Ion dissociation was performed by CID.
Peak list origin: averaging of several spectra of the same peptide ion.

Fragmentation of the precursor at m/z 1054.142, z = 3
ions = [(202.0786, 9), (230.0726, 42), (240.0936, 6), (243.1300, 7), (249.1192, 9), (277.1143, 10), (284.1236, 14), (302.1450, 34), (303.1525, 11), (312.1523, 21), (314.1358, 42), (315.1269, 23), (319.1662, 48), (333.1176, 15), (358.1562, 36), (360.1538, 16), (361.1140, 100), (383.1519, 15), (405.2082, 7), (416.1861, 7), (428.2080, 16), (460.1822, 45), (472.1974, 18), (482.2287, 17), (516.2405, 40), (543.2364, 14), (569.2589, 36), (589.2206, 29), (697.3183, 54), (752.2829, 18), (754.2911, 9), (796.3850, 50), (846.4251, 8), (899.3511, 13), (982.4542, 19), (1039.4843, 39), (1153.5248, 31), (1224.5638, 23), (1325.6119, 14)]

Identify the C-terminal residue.
That is arginine (R).

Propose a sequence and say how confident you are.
{"NDMVEYFGEQLSGFAFTANGWVQSYGSR": 0.99}

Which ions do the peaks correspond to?
mz,ion
202.08,a2
230.07,b2
249.12,int. FT
302.15,y3-NH3
303.15,y3-NH3 M+1
315.13,int. GEQ
319.17,y3
333.12,a3
360.15,int. MVE
361.11,b3
405.21,int. LSGF
428.21,int. GEQL
460.18,b4
482.23,y4
569.26,y5
589.22,b5
697.32,y6
752.28,b6
796.39,y7
899.35,b7
982.45,y8
1039.48,y9
1153.52,y10
1224.56,y11
1325.61,y12

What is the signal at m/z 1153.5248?
The peak at m/z 1153.5248 is y10: the last 10 residues (NGWVQSYGSR), charge 1+.

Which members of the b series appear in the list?
b2, b3, b4, b5, b6 and b7.